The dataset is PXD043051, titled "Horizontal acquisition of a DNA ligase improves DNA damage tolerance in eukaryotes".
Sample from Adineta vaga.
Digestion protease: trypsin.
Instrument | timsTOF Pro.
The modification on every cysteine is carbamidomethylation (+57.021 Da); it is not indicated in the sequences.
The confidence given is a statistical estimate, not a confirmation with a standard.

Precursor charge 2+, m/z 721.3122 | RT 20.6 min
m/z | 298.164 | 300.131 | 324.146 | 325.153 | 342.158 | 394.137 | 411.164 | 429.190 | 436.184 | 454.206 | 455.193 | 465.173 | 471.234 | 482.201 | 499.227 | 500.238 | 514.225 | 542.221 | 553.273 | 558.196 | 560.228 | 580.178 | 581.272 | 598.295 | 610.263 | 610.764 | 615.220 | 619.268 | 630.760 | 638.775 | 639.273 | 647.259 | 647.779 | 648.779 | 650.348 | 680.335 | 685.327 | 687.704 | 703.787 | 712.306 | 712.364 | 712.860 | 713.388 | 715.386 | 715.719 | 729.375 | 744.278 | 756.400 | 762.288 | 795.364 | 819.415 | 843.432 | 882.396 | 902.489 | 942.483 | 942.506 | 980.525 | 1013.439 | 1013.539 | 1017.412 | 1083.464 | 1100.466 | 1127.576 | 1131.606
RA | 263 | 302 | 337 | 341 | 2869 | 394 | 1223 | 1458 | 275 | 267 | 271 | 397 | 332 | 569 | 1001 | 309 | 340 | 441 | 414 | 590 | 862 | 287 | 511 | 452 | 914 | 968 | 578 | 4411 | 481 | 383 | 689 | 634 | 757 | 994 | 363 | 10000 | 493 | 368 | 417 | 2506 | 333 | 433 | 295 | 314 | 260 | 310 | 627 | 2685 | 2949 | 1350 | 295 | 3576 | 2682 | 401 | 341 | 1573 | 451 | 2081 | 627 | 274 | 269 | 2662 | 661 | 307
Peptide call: FGHSMSDPGTSYR - 0.99
Calculated monoisotopic mass: 1440.6092 Da
Intensity explained: 61%
Bond coverage: 8 of 12
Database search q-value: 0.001
Residues the ladder does not order: P8-T10, S11-R13
Explained peaks: {"680.34": "y6", "795.36": "y7", "882.40": "y8", "1013.44": "y9", "1100.47": "y10", "619.27": "y11(2+)", "647.78": "y12(2+)", "342.16": "b3", "429.19": "b4", "560.23": "b5", "647.26": "b6", "762.29": "b7", "1017.41": "b10", "610.26": "y11-18(2+)", "638.78": "y12-18(2+)", "639.27": "y12-17(2+)", "324.15": "b3-18", "542.22": "b5-18", "744.28": "b7-18", "712.31": "precursor-18(2+)", "610.76": "y11-18(2+) M+1"}